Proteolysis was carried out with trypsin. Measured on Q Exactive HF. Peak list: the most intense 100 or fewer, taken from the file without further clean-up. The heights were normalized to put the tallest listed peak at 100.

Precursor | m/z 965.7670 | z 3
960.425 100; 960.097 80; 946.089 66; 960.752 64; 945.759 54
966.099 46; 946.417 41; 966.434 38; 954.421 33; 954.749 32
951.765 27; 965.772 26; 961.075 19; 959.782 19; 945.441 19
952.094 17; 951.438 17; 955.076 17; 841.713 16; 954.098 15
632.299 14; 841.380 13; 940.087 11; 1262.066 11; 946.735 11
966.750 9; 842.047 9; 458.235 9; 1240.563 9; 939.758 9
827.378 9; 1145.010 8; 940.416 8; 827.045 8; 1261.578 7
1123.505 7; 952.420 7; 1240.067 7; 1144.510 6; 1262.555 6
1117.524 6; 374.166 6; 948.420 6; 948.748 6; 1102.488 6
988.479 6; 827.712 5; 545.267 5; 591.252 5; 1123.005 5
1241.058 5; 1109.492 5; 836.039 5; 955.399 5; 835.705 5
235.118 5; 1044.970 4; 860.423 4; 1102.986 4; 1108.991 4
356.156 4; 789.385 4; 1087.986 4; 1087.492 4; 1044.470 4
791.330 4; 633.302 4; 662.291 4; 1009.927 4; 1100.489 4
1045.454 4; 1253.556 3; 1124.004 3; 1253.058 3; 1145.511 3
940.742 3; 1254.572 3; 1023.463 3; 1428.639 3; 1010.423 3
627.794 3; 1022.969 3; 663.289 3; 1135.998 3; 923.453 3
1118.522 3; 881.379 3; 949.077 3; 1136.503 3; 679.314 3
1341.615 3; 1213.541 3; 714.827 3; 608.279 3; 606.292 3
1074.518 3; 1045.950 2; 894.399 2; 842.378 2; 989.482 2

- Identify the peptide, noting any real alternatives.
  QSGTPHAETSSGGQAASSHEQAR(cit)SSPGER
Certainty: strong, 90%
Competing matches: none found

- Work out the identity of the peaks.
  235.118 int PH | 356.156 b4-H2O | 374.166 b4 | 458.235 y4 | 545.267 y5 | 591.252 b6-NH3 | 608.279 b6 | 627.794 y11 2+ | 632.299 y6 | 633.302 y6 isotope | 662.291 b7-NH3 | 663.289 b7-NH3 isotope | 679.314 b7 | 714.827 y13 2+ | 789.385 y7 | 791.330 b8-NH3 | 841.380 y16-NH3 2+ | 860.423 y8 | 881.379 b19-NH3 2+ | 960.097 precursor-NH3 3+ | 960.425 precursor-NH3 3+ isotope | 960.752 precursor-NH3 3+ 2nd isotope | 965.772 precursor 3+ | 966.099 precursor 3+ isotope | 966.434 precursor 3+ 2nd isotope | 988.479 y9 | 989.482 y9 isotope | 1009.927 b21-NH3 2+ | 1010.423 b21-NH3 2+ isotope | 1044.470 y21 2+ | 1044.970 y21 2+ isotope | 1100.489 y10-NH3 | 1108.991 y22 2+ | 1109.492 y22 2+ isotope | 1117.524 y10 | 1118.522 y10 isotope | 1135.998 y23-NH3 2+ | 1136.503 y23-NH3 2+ isotope | 1144.510 y23 2+ | 1145.010 y23 2+ isotope | 1145.511 y23 2+ 2nd isotope | 1253.058 y25-NH3 2+ | 1253.556 y25-NH3 2+ isotope | 1341.615 y12 | 1428.639 y13

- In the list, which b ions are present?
  b4, b6 and b7.

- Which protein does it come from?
  Filaggrin (FLG, P20930), residues 1004 to 1032.

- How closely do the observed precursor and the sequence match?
  Theoretical m/z 965.7665; mass error +0.6 ppm.